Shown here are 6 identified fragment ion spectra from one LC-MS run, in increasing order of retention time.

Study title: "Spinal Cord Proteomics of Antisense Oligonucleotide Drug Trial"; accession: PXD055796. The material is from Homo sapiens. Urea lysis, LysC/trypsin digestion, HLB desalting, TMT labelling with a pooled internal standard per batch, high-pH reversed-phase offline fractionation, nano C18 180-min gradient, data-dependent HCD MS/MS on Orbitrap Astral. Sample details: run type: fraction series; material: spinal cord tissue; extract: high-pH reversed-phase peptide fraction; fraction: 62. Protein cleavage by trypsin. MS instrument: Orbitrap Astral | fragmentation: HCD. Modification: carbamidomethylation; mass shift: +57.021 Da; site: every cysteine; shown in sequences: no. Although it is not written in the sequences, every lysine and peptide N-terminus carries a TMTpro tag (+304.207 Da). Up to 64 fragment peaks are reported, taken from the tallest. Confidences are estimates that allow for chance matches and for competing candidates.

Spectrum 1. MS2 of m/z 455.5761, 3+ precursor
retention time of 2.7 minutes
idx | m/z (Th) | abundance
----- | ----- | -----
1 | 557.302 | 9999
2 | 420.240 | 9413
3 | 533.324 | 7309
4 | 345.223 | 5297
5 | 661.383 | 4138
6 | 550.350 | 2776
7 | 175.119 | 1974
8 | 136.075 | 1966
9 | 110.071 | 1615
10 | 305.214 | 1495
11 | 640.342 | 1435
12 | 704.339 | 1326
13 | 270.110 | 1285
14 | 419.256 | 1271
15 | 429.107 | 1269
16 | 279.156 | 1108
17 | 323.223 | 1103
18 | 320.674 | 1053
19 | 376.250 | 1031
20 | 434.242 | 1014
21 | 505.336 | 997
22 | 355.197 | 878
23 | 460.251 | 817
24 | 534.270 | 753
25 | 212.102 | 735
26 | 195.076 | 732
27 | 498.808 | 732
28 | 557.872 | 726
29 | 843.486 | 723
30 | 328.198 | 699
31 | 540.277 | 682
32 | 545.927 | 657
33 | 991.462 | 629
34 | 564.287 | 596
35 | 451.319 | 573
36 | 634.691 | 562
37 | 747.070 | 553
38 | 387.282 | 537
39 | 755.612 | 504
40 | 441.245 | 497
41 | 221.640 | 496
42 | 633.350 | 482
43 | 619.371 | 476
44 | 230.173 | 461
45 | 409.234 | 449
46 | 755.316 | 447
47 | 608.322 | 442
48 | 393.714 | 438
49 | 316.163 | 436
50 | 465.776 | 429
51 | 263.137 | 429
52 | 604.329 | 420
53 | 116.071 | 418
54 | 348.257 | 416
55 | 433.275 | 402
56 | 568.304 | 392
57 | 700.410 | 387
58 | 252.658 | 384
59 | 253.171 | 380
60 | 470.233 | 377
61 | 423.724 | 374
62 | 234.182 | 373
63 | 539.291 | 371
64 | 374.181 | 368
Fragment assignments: 175.119 is y1 | 270.110 is int(PDG) | 279.156 is y5²⁺ | 305.214 is tag ion | 328.198 is y3-NH3 | 345.223 is y3 | 420.240 is b1 | 434.242 is p-CH4SO³⁺ | 460.251 is y4 | 533.324 is b2 | 539.291 is y5-H2O | 540.277 is y5-NH3 | 557.302 is y5 | 640.342 is y6-CH4SO | 661.383 is b3 | 704.339 is y6
Hits:
- DIQM[Oxidation]PDGIR: 0.99

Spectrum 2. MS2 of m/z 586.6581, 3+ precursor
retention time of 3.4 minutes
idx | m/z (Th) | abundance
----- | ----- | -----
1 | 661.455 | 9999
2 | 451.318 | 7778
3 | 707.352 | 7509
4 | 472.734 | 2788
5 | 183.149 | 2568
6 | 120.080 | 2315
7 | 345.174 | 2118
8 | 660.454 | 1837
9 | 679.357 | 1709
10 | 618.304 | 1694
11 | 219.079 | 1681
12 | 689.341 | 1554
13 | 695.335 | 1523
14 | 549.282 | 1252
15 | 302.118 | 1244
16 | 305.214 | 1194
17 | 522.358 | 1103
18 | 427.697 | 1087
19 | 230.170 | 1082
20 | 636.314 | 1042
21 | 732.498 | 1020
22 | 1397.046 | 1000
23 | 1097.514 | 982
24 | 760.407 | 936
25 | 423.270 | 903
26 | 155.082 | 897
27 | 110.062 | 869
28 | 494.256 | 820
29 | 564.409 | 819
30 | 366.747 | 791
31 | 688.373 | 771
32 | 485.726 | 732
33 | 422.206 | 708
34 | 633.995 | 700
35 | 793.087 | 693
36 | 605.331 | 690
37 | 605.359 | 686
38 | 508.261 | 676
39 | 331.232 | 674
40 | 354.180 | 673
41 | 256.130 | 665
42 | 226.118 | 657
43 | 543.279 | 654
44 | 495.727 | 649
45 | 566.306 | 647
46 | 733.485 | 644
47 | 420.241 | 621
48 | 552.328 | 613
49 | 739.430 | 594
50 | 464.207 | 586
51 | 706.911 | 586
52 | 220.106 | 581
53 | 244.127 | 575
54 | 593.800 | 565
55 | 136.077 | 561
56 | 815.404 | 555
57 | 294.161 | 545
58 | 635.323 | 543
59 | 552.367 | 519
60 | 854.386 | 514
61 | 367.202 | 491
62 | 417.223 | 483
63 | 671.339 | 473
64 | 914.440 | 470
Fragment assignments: 219.079 is int(AM[Oxidation]) | 226.118 is int(ATA-H2O) | 244.127 is int(ATA) | 305.214 is tag ion | 331.232 is y3²⁺ | 366.747 is y4²⁺ | 420.241 is b1 | 451.318 is y1 | 549.282 is b2 | 618.304 is b3-H2O | 636.314 is b3 | 661.455 is y3 | 679.357 is a4 | 689.341 is b4-H2O | 707.352 is b4 | 732.498 is y4 | 854.386 is b5 | 1097.514 is b8
Hits:
- DESAM[Oxidation]ATAPIK: 0.99

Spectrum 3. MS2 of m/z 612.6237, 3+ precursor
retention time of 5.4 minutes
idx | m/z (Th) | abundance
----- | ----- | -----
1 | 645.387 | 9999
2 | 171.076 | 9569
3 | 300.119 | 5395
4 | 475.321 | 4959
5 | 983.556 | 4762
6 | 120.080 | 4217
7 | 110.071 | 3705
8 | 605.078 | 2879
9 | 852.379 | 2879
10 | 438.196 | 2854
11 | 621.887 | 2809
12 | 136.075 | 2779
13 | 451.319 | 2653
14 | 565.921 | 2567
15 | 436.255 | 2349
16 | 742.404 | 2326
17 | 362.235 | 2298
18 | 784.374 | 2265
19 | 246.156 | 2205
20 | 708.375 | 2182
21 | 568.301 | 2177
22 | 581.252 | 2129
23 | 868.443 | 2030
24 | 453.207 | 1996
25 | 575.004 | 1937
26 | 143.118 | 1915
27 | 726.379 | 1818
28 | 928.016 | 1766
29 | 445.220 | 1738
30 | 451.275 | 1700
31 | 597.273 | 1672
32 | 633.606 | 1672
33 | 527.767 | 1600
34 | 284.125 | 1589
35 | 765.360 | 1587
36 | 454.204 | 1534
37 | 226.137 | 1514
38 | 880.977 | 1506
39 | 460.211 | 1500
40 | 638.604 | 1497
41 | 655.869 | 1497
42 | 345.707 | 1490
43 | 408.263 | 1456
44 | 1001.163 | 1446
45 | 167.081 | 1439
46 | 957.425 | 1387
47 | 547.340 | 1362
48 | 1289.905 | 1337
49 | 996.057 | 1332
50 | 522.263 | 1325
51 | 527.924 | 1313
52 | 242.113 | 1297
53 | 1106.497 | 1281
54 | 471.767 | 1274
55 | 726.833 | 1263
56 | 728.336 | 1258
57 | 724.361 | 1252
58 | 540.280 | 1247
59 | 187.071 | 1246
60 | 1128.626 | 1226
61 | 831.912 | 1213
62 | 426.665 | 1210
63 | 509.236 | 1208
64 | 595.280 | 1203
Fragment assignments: 120.080 is F immonium | 246.156 is y2 | 408.263 is a1 | 436.255 is b1 | 568.301 is a2 | 765.360 is y6 | 784.374 is b4 | 852.379 is y7
Hits:
- MCSTSISNFEEAR: 0.90

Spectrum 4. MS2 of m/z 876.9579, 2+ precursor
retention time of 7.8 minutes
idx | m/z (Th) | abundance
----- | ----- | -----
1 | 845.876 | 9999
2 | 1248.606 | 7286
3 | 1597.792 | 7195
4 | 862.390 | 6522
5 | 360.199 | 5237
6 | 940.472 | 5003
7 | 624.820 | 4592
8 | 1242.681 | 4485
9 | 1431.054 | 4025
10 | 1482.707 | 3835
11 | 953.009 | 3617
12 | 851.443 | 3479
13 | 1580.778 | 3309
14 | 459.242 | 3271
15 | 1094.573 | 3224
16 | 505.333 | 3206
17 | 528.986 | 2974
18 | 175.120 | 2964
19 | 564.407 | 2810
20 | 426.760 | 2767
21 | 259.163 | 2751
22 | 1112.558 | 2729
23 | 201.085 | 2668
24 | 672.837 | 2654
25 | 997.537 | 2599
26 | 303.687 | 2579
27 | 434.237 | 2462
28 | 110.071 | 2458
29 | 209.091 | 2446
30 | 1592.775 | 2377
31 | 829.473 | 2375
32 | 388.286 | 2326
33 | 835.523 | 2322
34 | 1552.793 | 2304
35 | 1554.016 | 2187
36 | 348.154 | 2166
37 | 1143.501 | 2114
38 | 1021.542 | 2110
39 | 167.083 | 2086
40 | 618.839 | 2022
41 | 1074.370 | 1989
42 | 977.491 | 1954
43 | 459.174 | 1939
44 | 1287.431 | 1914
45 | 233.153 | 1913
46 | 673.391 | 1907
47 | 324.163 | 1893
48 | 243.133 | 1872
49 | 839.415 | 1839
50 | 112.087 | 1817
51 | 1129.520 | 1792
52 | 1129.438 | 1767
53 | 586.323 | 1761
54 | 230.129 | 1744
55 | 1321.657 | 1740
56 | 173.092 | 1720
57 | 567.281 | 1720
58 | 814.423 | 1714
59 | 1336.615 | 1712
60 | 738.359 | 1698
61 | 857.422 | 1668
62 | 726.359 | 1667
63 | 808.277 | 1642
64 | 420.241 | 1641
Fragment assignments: 112.087 is R-NH3 immonium | 175.120 is y1 | 360.199 is y3 | 505.333 is b2 | 1094.573 is b7 | 1248.606 is y11
Hits:
- ISEISMEVAEQGR: 0.90

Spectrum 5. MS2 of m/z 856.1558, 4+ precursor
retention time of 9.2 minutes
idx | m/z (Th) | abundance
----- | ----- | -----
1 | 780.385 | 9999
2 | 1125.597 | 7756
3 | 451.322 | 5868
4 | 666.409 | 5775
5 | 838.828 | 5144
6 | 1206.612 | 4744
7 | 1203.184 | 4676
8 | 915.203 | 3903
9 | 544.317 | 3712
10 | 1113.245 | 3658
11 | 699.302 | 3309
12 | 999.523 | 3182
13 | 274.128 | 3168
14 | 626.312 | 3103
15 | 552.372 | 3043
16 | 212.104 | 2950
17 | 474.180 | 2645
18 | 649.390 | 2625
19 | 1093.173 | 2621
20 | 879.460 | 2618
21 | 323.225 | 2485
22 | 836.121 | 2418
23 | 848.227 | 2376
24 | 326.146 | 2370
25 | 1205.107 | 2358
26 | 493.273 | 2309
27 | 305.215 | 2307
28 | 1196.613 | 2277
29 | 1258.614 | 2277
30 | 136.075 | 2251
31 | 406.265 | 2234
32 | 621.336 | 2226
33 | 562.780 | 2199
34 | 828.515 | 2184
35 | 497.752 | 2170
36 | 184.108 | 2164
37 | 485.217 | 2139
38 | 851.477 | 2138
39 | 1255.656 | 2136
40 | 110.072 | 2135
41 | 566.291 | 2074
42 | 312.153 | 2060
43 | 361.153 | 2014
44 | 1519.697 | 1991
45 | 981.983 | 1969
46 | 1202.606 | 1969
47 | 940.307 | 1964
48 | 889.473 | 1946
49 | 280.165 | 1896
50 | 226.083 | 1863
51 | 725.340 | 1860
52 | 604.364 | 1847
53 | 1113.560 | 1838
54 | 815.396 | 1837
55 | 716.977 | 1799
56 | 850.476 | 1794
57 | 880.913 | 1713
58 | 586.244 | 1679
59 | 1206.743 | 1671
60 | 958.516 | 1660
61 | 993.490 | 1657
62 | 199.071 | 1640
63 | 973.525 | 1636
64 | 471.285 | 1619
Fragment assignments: 305.215 is tag ion | 326.146 is int(NPN) | 361.153 is int(CLS) | 406.265 is b1 | 451.322 is y1 | 485.217 is int(PNIC) | 552.372 is y2 | 566.291 is b2 | 649.390 is y3-NH3 | 666.409 is y3 | 780.385 is b4 | 879.460 is b5 | 993.490 is b6 | 1113.560 is y7
Hits:
- TCVDVNECDLNPNICLSGTCENTK: 0.90

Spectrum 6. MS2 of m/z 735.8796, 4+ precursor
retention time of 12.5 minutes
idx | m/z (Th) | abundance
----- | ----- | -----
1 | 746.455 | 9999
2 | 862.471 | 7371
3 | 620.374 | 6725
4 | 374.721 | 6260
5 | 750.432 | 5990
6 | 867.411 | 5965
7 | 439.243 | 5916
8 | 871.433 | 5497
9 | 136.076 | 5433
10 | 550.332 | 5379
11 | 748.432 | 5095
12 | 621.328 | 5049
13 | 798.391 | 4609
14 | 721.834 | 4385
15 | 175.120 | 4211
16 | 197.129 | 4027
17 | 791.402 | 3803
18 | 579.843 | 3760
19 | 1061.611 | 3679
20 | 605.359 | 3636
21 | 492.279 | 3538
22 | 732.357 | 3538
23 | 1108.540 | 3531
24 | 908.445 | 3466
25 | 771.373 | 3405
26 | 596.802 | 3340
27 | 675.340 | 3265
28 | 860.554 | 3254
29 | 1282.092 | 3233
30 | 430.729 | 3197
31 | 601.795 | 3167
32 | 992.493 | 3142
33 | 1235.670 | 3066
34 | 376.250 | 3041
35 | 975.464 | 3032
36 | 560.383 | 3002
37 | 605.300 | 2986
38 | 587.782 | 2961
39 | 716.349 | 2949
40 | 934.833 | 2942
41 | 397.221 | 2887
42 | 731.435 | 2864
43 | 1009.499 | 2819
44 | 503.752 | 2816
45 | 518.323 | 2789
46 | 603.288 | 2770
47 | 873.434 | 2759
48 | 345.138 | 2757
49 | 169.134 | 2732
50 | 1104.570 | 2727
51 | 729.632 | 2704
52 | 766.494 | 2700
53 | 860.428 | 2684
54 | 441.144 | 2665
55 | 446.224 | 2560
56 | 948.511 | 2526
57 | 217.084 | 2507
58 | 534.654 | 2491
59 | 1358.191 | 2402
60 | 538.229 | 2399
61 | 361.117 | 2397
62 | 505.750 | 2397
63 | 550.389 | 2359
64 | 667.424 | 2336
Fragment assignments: 136.076 is Y immonium | 175.120 is y1 | 345.138 is int(SEQ) | 376.250 is b1 | 518.323 is b3 | 550.332 is y4 | 605.359 is b4 | 746.455 is y6 | 908.445 is b7 | 1009.499 is b8 | 1061.611 is y9 | 1104.570 is b9-H2O
Hits:
- AAASMGDTLSEQQLGDSDIPVIVYR: 0.90